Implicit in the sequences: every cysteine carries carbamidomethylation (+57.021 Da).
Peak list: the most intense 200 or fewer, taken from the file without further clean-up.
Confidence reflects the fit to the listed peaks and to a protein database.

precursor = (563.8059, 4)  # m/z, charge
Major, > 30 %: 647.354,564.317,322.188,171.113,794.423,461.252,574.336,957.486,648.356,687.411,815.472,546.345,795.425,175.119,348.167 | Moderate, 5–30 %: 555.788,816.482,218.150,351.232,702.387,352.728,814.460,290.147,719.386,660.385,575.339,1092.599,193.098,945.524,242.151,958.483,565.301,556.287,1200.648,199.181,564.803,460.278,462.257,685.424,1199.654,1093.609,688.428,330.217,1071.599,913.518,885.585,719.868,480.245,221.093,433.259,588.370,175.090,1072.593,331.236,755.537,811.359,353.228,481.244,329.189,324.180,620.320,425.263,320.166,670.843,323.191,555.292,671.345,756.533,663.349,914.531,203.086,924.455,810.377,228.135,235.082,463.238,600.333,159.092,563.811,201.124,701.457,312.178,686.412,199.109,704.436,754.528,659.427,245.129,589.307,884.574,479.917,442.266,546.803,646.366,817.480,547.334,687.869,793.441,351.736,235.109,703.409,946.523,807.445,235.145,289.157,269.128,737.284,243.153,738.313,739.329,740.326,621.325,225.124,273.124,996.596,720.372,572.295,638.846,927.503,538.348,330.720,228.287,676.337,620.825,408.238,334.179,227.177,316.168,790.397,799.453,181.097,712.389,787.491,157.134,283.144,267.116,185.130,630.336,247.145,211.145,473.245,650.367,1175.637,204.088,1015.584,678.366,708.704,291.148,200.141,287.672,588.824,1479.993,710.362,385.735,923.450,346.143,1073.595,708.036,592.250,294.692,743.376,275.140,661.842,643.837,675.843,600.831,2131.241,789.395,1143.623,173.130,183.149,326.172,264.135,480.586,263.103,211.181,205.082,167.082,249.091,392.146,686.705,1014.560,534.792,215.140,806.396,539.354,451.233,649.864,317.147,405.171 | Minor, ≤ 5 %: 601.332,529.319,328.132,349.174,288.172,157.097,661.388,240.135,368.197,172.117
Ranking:
  LLD(-18.01)HILQPTM(+15.99)FEDIKEIAK - 0.85
Mods: dehydration on D3 and oxidation on M10
Chemical formula: C103H166N24O30S
Monoisotopic mass: 2251.1922 Da
Error: +1.0 ppm
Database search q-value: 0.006
Precursor neutral mass: 2251.194 Da
Peaks accounted for: a2+ 199.181, y2-H2O+ 200.141, y2-NH3+ 201.124, y2+ 218.150, b2+ 227.177, b5++ 287.672, y5++ 294.692, int(PTM(+15.99)-H2O) 328.132, y3+ 331.236, int(PTM(+15.99)) 346.143, int(LD(-18.01)H) 348.167, y6++ 351.232, y6++ 13C 351.736, int(FED) 392.146, b7++ 408.238, a4+ 433.259, y4-H2O+ 442.266, y4+ 460.278, b4+ 461.252, b4+ 13C 462.257, y12+++ 479.917, a5+ 546.345, y9++ 546.803, b10-NH3++ 572.295, b5+ 574.336, b5+ 13C 575.339, y5+ 588.370, y10++ 620.320, y10++ 13C 620.825, y10++ 13C2 621.325, y11-CH4SO++ 638.846, y11-H2O++ 661.842, y11++ 670.843, y11++ 13C 671.345, y6+ 701.457, b12-NH3++ 710.362, int(PTM(+15.99)FED) 737.284, y7-NH3+ 799.453, b7+ 815.472, b7+ 13C 816.482, b7+ 13C2 817.480, y8+ 945.524, y8+ 13C 946.523, y9+ 1092.599, y9+ 13C 1093.609, y10-CH4SO+ 1175.637

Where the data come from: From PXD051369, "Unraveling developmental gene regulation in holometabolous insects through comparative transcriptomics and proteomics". In terms of species, the sample is from Bombyx mori. Conditions of this sample: material: whole animal; time: pupa, day 3 post-pupation; stage: pupa. Digested with trypsin. Instrument: Orbitrap Exploris 480; fragmentation: HCD.